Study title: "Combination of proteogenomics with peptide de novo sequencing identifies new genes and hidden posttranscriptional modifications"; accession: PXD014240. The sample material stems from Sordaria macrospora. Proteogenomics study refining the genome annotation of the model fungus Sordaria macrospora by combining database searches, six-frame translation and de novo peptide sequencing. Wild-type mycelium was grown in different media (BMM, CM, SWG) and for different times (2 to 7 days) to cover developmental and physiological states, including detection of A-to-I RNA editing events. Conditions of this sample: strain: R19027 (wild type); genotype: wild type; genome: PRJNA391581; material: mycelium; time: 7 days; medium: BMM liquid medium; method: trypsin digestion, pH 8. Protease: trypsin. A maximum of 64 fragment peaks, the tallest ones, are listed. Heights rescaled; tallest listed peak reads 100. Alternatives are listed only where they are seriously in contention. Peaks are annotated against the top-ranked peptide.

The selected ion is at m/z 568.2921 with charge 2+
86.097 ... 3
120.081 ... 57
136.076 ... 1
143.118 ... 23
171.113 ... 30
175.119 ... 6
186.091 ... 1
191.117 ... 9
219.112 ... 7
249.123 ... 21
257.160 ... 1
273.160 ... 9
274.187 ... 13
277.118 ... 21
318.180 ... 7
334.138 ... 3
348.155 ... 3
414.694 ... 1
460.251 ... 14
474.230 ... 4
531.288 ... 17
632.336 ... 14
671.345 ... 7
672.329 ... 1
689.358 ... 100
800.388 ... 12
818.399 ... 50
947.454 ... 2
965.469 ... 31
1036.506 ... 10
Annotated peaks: 175.119 [y1] | 274.187 [y2] | 460.251 [y4] | 531.288 [y5] | 632.336 [y6] | 689.358 [y7] | 818.399 [y8] | 965.469 [y9] | 1036.506 [y10] | 171.113 [b2] | 318.180 [b3] | 257.160 [y2-NH3] | 671.345 [y7-H2O] | 672.329 [y7-NH3] | 800.388 [y8-H2O] | 947.454 [y9-H2O] | 474.230 [y9-H2O++] | 143.118 [a2] | 191.117 [int. AF-CO] | 219.112 [int. AF] | 249.123 [int. FE-CO] | 277.118 [int. FE] | 334.138 [int. FEG] | 348.155 [int. AFE] | 120.081 [Imm-F]
Assignment: VAFEGTAGEVR
Confidence: high
Other candidates: -
Modifications: none
Theoretical neutral mass: 1134.5669 Da
Explained intensity: 97%
Cleavages seen: 9 of 10
Protein match: Glycosyl hydrolase family 43 protein (SMACR_05928, A0A8S9A104)
Neutral mass: 1134.570 Da
Order not shown by the fragments: G8-E9